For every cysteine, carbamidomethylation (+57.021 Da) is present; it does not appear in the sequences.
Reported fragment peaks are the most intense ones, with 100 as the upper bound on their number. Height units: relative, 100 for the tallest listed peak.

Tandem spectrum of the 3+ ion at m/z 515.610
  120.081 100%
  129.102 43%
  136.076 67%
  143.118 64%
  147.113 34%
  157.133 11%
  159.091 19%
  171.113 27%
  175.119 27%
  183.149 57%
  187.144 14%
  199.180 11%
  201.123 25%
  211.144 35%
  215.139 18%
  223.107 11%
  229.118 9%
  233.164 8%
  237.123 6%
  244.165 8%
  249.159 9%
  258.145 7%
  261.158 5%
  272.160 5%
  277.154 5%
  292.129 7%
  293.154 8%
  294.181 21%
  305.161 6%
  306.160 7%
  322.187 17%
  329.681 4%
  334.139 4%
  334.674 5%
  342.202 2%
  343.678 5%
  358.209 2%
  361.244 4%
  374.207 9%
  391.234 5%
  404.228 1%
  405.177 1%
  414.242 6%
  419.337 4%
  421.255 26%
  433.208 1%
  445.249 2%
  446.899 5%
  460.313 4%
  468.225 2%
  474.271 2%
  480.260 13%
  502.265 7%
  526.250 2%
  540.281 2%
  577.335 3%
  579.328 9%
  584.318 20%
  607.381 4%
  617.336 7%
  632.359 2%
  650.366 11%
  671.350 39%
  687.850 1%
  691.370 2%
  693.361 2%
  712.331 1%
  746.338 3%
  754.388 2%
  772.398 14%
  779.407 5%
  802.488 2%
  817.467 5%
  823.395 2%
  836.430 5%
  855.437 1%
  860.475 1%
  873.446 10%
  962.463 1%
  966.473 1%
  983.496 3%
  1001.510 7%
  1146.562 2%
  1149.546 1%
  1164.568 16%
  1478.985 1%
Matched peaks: 175.12 [y1 +R]; 322.19 [y2 +F]; 421.26 [y3 +V]; 584.32 [y4 +Y]; 671.35 [y5 +S]; 772.40 [y6 +T]; 873.45 [y7 +T]; 1001.51 [y8 +Q]; 1164.57 [y9 +Y]; 687.85 [y11²⁺ +PI]; 171.11 [b2 +AV]; 305.16 [y2-NH3]; 404.23 [y3-NH3]; 754.39 [y6-H2O]; 855.44 [y7-H2O]; 983.50 [y8-H2O]; 1146.56 [y9-H2O]; 143.12 [a2]; 183.15 [internal PI-CO]; 211.14 [internal PI]; 249.16 [internal IY-CO]; 277.15 [internal IY]; 292.13 [internal YQ]; 374.21 [internal PIY]; 502.27 [internal PIYQ]; 120.08 [imm(F)]; 136.08 [imm(Y)]
Best candidate: AVPIYQTTSYVFR
Conf.: 0.99
PTMs: none
Elemental formula: C73H109N17O20
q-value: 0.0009
Residues the ladder does not order: A1-V2, P3-I4

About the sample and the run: The sample was digested using trypsin. MS used: Q Exactive HF.